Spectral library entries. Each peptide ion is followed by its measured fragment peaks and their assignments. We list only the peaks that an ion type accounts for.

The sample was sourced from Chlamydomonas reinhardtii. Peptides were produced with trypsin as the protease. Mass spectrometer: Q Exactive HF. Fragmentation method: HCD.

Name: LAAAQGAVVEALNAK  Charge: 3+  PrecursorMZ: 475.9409
- 101.071  16 Imm-Q
- 102.055  24 Imm-E
- 129.102  60 y1-H2O+
- 130.086  15 y1-NH3+
- 147.113  38 y1+
- 157.134  33 a2+
- 185.129  45 b2+
- 201.123  29 y2-NH3+
- 218.150  33 y2+
- 228.134  46 int(GAV)
- 256.165  15 b3+
- 257.123  20 int(AQG)
- 271.140  21 int(AAQ)
- 299.171  25 int(ALN)
- 300.154  19 int(VEA)
- 315.167  26 y3-NH3+
- 327.203  15 b4+
- 332.193  66 y3+
- 445.277  40 y4+
- 455.259  16 b5+
- 495.256  25 b6-NH3+
- 512.282  33 b6+
- 516.314  84 y5+
- 583.321  25 b7+
- 627.342  25 y6-H2O+
- 645.357  100 y6+
- 682.389  13 b8+
- 744.423  66 y7+
- 843.493  18 y8+
P(correct): 0.99